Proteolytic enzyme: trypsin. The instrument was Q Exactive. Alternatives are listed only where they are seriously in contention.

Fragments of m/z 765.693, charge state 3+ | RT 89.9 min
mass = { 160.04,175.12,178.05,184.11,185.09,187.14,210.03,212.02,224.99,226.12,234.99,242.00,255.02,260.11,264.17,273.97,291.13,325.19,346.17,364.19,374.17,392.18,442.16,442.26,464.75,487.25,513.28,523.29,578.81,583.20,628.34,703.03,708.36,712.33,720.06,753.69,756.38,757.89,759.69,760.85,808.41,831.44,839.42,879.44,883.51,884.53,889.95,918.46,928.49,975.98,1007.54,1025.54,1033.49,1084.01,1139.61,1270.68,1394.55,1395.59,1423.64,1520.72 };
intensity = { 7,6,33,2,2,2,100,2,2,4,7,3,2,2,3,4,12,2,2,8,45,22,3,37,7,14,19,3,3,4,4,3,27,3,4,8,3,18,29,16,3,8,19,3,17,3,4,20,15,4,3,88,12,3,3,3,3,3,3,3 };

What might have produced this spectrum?
QTDDGTYVC(cam)VASN(deam)GLGEPVRR (near certain)

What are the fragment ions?
175.12 [y1], 264.17 [y4++], 883.51 [y8], 442.26 [y8++], 578.81 [y11++], 628.34 [y12++], 708.36 [y13++], 757.89 [y14++], 839.42 [y15++], 889.95 [y16++], 918.46 [y17++], 975.98 [y18++], 1033.49 [y19++], 1084.01 [y20++], 442.16 [b4-H2O], 1394.55 [b13-H2O], 759.69 [prec-H2O+++], 346.17 [int TYV-H2O], 364.19 [int TYV]

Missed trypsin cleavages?
1 in total, after R20.

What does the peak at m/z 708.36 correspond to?
For m/z 708.36, the assignment is y13++: the last 13 residues (CVASNGLGEPVRR), charge 2+.

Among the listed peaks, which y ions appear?
y1, y4, y8, y11, y12, y13, y14, y15, y16, y17, y18, y19 and y20.

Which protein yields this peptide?
Papilin (Ppn, Q868Z9), residues 2584 to 2604 (shared; other genes: 1).